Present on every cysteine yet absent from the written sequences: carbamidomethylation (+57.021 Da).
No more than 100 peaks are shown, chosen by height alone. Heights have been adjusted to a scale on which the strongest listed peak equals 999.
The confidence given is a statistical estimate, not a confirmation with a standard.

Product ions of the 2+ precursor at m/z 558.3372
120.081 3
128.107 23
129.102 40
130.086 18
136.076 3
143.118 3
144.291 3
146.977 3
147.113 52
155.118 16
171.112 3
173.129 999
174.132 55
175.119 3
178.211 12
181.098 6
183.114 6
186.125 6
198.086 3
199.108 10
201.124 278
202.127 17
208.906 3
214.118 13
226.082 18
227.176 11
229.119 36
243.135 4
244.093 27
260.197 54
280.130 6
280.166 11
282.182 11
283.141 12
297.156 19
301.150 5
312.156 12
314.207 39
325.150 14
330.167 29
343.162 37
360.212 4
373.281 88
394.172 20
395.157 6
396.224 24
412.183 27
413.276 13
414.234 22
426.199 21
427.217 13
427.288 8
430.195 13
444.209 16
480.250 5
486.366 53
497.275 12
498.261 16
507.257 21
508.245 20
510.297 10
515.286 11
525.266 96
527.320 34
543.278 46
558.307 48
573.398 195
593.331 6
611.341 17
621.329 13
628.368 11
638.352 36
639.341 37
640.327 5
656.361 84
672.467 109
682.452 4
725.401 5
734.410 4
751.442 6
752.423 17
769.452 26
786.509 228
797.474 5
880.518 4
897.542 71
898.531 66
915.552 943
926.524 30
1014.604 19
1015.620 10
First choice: TVENVSLLIK (prob. 0.99)
Modifications: none | Formula: C50H90N12O16 | Matched intensity: 83% | Backbone bonds with an ion: 8 of 9 | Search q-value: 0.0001 | Protein: 26S proteasome non-ATPase regulatory subunit 5 (LOC113500662, A0A7E5WAV8) | Protein positions: 338-347 | Organism: Trichoplusia ni | Precursor neutral mass: 1114.660 Da | Order taken from the database: T1-V2
Fragment matches: 129.102 = y1-H2O; 130.086 = y1-NH3; 147.113 = y1; 173.129 = a2; 174.132 = a2 13C; 183.114 = b2-H2O; 186.125 = int NV-CO; 201.124 = b2; 202.127 = b2 13C; 214.118 = int NV; 226.082 = int EN-H2O; 227.176 = int LL; 229.119 = int VE; 244.093 = int EN; 260.197 = y2; 283.141 = int NVS-H2O; 301.150 = int NVS; 312.156 = b3-H2O; 314.207 = int SLL; 325.150 = int VEN-H2O; 330.167 = b3; 343.162 = int VEN; 373.281 = y3; 413.276 = int VSLL; 414.234 = int NVSL; 426.199 = b4-H2O; 430.195 = int ENVS; 444.209 = b4; 486.366 = y4; 515.286 = a5; 525.266 = b5-H2O; 543.278 = b5; 573.398 = y5; 672.467 = y6; 786.509 = y7; 897.542 = y8-H2O; 898.531 = y8-NH3; 915.552 = y8

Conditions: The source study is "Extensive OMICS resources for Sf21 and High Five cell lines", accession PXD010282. The study covers Spodoptera frugiperda and Trichoplusia ni. Sample details: strain: High Five; material: cells; extract: tryptic peptides, high pH reversed-phase prefractionated; method: MaxQuant Andromeda peak list, HCD FTMS. For digestion, trypsin was used. Fragment peaks have been charge-reduced to 1+ wherever their charge could be determined.